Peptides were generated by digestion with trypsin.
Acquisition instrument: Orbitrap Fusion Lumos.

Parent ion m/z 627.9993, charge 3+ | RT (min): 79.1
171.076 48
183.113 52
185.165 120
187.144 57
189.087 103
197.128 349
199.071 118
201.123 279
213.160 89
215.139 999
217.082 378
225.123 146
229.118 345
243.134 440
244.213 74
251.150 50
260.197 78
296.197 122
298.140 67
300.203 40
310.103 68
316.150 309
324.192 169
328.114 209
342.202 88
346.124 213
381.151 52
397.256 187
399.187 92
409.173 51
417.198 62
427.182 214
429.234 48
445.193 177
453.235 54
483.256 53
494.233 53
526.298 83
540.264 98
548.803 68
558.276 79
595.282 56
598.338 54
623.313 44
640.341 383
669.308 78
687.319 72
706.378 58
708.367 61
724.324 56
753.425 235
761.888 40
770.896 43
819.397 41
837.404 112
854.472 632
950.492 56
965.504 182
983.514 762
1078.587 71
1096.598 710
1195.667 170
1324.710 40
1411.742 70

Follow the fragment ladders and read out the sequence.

The 3+ precursor at m/z 627.9993 corresponds to a neutral mass of 1880.976 Da.

y ions in order from the C-terminus, measured from water plus a proton (19.018):
y2 260.197: +241.179 = a gap that fits K + L/I (order open)
y3 397.256: +137.059 = H
y4 526.298: +129.042 = E
y5 640.341: +114.043 = N
y6 753.425: +113.084 = L/I
y7 854.472: +101.047 = T
y8 983.514: +129.042 = E
y9 1096.598: +113.084 = L/I
y10 1195.667: +99.069 = V
y11 1324.710: +129.043 = E
y12 1411.742: +87.032 = S
Intact peptide (MH+) less the final y ion: 470.24 = unidentified residues

The b series goes from the N-terminus, and its starting value is a proton (1.007):
b2 243.134: +242.127 = a gap that fits E + L/I, or K + N (order open)
b3 342.202: +99.068 = V
b5 558.276: +216.074 = a gap that fits D + T, or E + S (order open)
b6 687.319: +129.043 = E

Joining the ladders at b 342.202 and y 1411.742: 129.05 = E

Partial sequence: [242.127]VESEVLETLNEH[241.179]. L = Leu or Ile.

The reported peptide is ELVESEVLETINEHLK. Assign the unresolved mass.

- EL: calculated 242.127, observed 242.127
- LK: calculated 241.179, observed 241.179
Total: 1880.973 Da calculated, 1880.976 Da from the precursor.

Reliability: 0.99
What each peak is: 185.165 is internal LV-CO, 189.087 is internal ES-CO, 199.071 is internal ES-H2O, 201.123 is internal VE-CO, 213.160 is internal LV, 215.139 is a2+, 217.082 is internal ES, 225.123 is b2-H2O+, 229.118 is internal VE, 243.134 is b2+, 251.150 is internal HL, 260.197 is y2+, 298.140 is internal VES-H2O, 316.150 is internal VES, 324.192 is b3-H2O+, 328.114 is internal ESE-H2O, 342.202 is b3+, 346.124 is internal ESE, 381.151 is internal NEH, 397.256 is y3+, 429.234 is internal LVES, 445.193 is internal VESE, 453.235 is b4-H2O+, 483.256 is y8-H2O++, 494.233 is internal INEH, 526.298 is y4+, 540.264 is b5-H2O+, 548.803 is y9++, 558.276 is b5+, 598.338 is y10++, 623.313 is y5-NH3+, 640.341 is y5+, 669.308 is b6-H2O+, 687.319 is b6+, 706.378 is y12++, 753.425 is y6+, 761.888 is y13-H2O++, 770.896 is y13++, 854.472 is y7+, 965.504 is y8-H2O+, 983.514 is y8+, 1078.587 is y9-H2O+, 1096.598 is y9+, 1195.667 is y10+, 1324.710 is y11+, 1411.742 is y12+